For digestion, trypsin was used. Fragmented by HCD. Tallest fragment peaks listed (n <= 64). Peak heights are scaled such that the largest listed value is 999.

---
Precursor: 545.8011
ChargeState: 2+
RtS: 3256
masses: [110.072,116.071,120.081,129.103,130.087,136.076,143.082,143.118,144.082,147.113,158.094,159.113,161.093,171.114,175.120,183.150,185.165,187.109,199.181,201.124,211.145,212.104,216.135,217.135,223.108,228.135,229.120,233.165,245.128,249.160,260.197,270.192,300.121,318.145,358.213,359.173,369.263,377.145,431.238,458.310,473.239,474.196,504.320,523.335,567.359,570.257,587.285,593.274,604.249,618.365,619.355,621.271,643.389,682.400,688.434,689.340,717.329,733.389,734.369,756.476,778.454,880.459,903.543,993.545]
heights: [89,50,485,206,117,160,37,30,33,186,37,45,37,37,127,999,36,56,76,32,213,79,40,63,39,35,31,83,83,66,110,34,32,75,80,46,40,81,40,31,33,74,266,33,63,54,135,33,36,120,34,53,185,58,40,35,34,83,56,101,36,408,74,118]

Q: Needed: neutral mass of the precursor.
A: M = (m/z − 1.00728) × 2 = 1089.588 Da.

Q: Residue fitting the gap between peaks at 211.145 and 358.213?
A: The separation is 147.068, consistent with phenylalanine (F) at residue mass 147.068.

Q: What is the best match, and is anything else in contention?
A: PIFDNPFLK
Match confidence: 0.99

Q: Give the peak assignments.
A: 183.150 is a2+; 120.081 is immonium F; 880.459 is y7+; 504.320 is y4+; 211.145 is b2+; 129.103 is y1-H2O+; 147.113 is y1+; 587.285 is b5+; 618.365 is y5+; 993.545 is y8+; 130.087 is y1-NH3+; 260.197 is y2+; 245.128 is int PF; 733.389 is y6+; 377.145 is int FDN; 358.213 is b3+; 212.104 is int NP; 474.196 is int FDNP; 217.135 is int PF-CO; 570.257 is b5-NH3+; 359.173 is int NPF; 473.239 is b4+

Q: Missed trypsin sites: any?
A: Missed sites: 0.

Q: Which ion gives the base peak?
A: m/z 183.150 represents a2+, namely the first 2 residues (PI), charge 1+, minus CO.

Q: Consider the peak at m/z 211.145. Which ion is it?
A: The peak at m/z 211.145 comes from b2+, that is, the first 2 residues (PI), charge 1+.

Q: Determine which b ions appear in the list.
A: b2, b3, b4 and b5.